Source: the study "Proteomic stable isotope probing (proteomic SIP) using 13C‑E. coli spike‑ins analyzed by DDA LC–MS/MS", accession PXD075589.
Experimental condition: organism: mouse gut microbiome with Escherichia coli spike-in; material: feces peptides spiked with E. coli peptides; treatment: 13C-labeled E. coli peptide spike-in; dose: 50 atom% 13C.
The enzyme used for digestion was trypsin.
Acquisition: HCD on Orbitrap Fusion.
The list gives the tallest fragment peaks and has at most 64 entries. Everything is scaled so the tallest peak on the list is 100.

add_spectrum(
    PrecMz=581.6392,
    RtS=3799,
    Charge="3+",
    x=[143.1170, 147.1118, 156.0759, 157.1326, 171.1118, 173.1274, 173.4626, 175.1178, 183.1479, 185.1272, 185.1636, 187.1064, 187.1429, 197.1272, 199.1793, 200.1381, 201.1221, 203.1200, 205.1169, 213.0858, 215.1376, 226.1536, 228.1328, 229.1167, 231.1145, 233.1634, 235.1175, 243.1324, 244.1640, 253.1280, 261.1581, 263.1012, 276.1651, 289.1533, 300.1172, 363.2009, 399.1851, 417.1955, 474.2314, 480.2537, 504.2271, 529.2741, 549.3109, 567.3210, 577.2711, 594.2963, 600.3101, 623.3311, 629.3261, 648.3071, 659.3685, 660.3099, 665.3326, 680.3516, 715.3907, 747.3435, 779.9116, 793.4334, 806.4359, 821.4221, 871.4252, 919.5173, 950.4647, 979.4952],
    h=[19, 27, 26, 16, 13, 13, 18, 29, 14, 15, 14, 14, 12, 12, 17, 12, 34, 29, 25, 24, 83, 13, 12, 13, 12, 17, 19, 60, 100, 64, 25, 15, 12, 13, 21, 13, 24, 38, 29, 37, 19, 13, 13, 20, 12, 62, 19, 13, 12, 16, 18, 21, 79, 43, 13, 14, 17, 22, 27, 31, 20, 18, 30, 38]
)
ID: ALLHNMIEGVANGFTR - firm, 99%
PTMs: none
Formula: C76H123N23O22S
Theoretical neutral mass: 1741.8934 Da
Precursor error: +1.4 ppm
Share of listed intensity explained: 29%
Observed mass: 1741.896 Da
Residues whose order the peaks leave open: A1-L2, L3-N5, G13-F14
Interpreted peaks: 175.1178 [y1]; 276.1651 [y2]; 480.2537 [y4]; 594.2963 [y5]; 665.3326 [y6]; 821.4221 [y8]; 950.4647 [y9]; 185.1272 [b2]; 549.3109 [b5]; 680.3516 [b6]; 793.4334 [b7]; 979.4952 [b9]; 577.2711 [y5-NH3]; 648.3071 [y6-NH3]; 157.1326 [a2]; 228.1328 [internal-GVA]